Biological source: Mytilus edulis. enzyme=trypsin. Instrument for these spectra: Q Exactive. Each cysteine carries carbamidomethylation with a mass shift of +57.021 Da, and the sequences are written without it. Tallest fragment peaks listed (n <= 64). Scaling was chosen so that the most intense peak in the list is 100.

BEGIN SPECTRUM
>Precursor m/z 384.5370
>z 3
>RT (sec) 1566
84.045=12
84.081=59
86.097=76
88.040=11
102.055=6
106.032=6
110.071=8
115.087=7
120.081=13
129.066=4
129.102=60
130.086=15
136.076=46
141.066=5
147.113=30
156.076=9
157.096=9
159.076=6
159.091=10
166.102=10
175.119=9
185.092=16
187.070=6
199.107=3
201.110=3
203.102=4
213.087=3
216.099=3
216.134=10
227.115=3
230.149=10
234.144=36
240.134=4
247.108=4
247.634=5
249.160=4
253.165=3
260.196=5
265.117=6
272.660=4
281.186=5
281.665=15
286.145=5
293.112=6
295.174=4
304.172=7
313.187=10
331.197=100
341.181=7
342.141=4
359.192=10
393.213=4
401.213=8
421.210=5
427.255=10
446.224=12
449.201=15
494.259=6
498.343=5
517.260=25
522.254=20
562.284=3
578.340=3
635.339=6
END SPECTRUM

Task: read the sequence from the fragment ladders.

The precursor m/z of 384.5370 at charge 3+ translates to a neutral mass of 1150.589 Da.

y ions in order from the C-terminus, measured from water plus a proton (19.018):
y1 147.113: +128.095 = K
y2 234.144: +87.031 = S
y3 331.197: +97.053 = P
y4 446.224: +115.027 = D
y5 517.260: +71.036 = A
From the final y ion to the full peptide (MH+): 634.34 = an unresolved gap

b series, N-terminal end first, starting from the mass of a proton (1.007):
b2 230.149: +229.142 = a mass that would fit K + T
b3 359.192: +129.043 = E
b4 522.254: +163.062 = Y
b5 635.339: +113.085 = L/I

Putting the steps together: (229.142 Da)EYLADPSK. This is not a full sequence. L stands for leucine or isoleucine, which have the same mass.

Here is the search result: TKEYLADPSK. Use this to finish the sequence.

- TK: calculated 229.143, observed 229.142
Whole peptide: calculated 1150.587 Da, measured 1150.589.

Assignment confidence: 99%
Fragment assignments: 84.045 -> Imm-E-H2O, 84.081 -> Imm-K-NH3, 86.097 -> Imm-L/I, 88.040 -> Imm-D, 102.055 -> Imm-E, 129.102 -> y1-H2O, 130.086 -> y1-NH3, 136.076 -> Imm-Y, 147.113 -> y1, 157.096 -> y3-H2O++, 159.076 -> int(AD-CO), 166.102 -> y3++, 185.092 -> int(PS), 187.070 -> int(AD), 213.087 -> int(DP), 216.134 -> y2-H2O, 230.149 -> b2, 234.144 -> y2, 265.117 -> int(EY-CO), 293.112 -> int(EY), 313.187 -> y3-H2O, 331.197 -> y3, 341.181 -> b3-H2O, 359.192 -> b3, 421.210 -> int(KEY), 446.224 -> y4, 494.259 -> a4, 517.260 -> y5, 522.254 -> b4, 635.339 -> b5